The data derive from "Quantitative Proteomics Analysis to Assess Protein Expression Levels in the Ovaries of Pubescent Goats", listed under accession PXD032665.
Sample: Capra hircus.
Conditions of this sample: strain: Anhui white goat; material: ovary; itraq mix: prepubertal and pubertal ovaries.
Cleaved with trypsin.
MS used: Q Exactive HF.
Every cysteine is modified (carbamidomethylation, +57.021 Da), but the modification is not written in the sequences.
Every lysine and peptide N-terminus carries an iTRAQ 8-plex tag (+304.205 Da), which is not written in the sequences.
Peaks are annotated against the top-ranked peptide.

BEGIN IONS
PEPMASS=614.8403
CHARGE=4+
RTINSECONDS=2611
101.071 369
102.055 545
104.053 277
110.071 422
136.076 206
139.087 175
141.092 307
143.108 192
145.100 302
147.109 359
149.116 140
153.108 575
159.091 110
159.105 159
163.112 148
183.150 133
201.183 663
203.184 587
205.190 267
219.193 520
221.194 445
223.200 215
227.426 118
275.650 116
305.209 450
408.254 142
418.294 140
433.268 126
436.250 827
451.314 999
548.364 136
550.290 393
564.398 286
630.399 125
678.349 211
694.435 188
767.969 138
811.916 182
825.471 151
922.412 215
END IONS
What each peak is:
451.314  y1
564.398  y2
630.399  y8(2+)
694.435  y9(2+)
767.969  y10(2+)
825.471  y11(2+)
436.250  b1
550.290  b2
678.349  b3
922.412  b5
408.254  a1
101.071  immonium Q
102.055  immonium E
104.053  immonium M
305.209  whole tag
Ranked matches:
* MNQEDFQSRPILELK (prob. 0.99)
PTMs: only the fixed ones | Chemical formula: C94[13C]14H178N28[15N]2O32S | Precursor error: -1.4 ppm | Explained intensity: 44% | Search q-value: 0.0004 | Residues the ladder does not order: S8-E13